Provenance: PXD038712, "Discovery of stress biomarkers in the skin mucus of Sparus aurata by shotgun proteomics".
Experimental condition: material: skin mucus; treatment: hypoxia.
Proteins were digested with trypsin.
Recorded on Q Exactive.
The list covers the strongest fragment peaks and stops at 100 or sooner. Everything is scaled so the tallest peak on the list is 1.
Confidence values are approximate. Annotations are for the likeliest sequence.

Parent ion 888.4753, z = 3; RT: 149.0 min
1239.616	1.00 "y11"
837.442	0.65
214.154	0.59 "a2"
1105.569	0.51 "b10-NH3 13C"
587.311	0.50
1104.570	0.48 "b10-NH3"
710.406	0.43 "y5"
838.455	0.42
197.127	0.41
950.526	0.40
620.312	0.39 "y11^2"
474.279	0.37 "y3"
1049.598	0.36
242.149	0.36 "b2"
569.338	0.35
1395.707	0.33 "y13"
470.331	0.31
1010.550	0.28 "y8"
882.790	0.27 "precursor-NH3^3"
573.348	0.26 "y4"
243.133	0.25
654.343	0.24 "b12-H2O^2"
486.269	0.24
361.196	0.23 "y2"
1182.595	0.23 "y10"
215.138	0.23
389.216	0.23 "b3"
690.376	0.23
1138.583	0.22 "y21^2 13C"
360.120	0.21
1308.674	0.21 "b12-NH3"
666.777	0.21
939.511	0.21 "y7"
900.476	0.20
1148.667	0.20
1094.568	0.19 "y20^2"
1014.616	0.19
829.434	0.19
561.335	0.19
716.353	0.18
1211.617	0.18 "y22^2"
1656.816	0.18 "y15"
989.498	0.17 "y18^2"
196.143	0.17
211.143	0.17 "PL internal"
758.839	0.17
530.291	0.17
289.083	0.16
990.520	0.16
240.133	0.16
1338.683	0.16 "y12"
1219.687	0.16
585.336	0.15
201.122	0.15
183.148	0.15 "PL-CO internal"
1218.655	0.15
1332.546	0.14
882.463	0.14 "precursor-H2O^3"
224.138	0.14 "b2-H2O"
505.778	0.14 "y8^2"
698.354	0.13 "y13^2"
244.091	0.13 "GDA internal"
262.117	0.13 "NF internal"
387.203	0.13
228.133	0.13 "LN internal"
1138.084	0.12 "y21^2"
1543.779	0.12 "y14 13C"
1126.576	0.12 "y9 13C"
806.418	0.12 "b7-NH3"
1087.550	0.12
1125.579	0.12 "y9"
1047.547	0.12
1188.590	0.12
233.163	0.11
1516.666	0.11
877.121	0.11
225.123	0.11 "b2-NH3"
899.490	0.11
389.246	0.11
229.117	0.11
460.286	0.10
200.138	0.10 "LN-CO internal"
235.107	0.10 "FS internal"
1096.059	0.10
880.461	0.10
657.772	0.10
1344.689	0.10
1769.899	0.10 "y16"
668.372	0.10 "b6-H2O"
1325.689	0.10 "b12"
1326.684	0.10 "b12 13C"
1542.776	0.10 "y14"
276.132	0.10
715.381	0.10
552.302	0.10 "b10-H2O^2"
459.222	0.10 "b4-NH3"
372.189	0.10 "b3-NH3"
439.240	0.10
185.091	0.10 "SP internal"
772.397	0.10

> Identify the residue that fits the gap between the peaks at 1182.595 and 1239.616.
Spacing 57.021 -> glycine (G), residue mass 57.021.

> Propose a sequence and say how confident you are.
{"QLFSPLHALNFGVGGDATQHVLWR": 0.90}

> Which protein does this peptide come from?
Platelet-activating factor acetylhydrolase IB subunit alpha1 (PAFAH1B3, A0A671WH66), residues 61 to 84.

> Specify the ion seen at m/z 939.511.
Assignment for m/z 939.511: y7, i.e. the last 7 residues (TQHVLWR), charge 1+.